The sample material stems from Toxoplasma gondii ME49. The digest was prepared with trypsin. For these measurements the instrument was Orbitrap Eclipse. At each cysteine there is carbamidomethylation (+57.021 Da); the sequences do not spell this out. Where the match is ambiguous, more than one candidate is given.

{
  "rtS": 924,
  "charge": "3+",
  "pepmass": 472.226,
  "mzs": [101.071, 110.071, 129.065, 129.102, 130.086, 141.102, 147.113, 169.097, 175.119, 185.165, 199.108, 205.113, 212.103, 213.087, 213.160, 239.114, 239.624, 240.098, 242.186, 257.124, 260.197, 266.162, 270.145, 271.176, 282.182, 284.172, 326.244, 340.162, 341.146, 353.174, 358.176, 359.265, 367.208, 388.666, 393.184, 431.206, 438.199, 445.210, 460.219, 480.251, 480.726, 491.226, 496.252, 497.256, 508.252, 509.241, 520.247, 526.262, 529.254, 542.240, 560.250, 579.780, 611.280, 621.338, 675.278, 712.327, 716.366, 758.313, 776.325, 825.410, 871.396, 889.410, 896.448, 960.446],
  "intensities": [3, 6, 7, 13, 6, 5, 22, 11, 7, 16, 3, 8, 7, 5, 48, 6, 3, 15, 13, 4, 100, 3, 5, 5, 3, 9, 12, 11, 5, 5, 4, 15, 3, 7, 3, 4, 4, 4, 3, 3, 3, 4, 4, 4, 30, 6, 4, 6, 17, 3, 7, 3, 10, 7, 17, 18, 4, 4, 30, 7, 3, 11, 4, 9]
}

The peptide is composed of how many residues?
12 amino acid residues.

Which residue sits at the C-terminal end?
The residue is lysine (K).

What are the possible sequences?
QQTPALTDEM(ox)HK (confidence 0.99)

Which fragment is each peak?
101.071 a1 | 110.071 H immonium | 129.102 y1-H2O | 130.086 y1-NH3 | 141.102 int. PA-CO | 147.113 y1 | 169.097 int. PA | 199.108 int. TP | 239.114 b2-H2O | 240.098 b2-NH3 | 257.124 b2 | 266.162 y2-H2O | 270.145 int. TPA | 282.182 int. PAL | 284.172 y2 | 340.162 b3-H2O | 341.146 b3-NH3 | 353.174 y9(3+) | 358.176 b3 | 367.208 y3-CH4SO | 388.666 y6(2+) | 431.206 y3 | 438.199 b4-NH3 | 445.210 y7(2+) | 480.726 y8(2+) | 496.252 y4-CH4SO | 497.256 y9-CH4SO(2+) | 508.252 b5-H2O | 509.241 b5-NH3 | 520.247 y9-H2O(2+) | 526.262 b5 | 529.254 y9(2+) | 542.240 y4-H2O | 560.250 y4 | 579.780 y10(2+) | 611.280 y5-CH4SO | 621.338 b6-H2O | 675.278 y5 | 712.327 y6-CH4SO | 758.313 y6-H2O | 776.325 y6 | 825.410 y7-CH4SO | 871.396 y7-H2O | 889.410 y7 | 896.448 y8-CH4SO | 960.446 y8